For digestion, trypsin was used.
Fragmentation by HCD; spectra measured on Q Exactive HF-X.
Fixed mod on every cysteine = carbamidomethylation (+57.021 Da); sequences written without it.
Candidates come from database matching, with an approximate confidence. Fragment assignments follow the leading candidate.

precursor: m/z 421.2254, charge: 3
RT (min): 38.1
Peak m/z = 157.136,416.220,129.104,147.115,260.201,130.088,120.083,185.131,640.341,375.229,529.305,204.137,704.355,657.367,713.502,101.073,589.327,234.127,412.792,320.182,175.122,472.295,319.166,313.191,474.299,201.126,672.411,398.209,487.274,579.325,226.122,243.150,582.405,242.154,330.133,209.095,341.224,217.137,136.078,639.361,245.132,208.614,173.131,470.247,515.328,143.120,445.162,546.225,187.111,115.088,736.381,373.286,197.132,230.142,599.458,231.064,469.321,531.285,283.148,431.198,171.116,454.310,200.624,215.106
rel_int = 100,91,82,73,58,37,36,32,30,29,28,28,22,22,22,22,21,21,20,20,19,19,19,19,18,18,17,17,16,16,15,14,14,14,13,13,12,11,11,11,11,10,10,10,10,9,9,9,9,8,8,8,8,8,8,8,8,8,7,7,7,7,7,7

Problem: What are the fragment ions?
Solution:
ion	m/z
y1	147.115
y2	260.201
y3	375.229
y4	474.299
y5	589.327
y6	704.355
b2	243.150
b4	487.274
y1-H2O	129.104
y1-NH3	130.088
b2-NH3	226.122
b4-NH3	470.247
internal DDV	330.133
internal PFAD	431.198
internal DDVD	445.162
internal PFADD	546.225
F immonium	120.083

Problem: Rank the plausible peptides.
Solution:
  NKPFADDVDLK (almost certain)

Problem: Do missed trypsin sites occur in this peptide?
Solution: Missed cleavages: none.

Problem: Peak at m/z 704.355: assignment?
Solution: It is y6 at m/z 704.355: the last 6 residues (DDVDLK), charge 1+.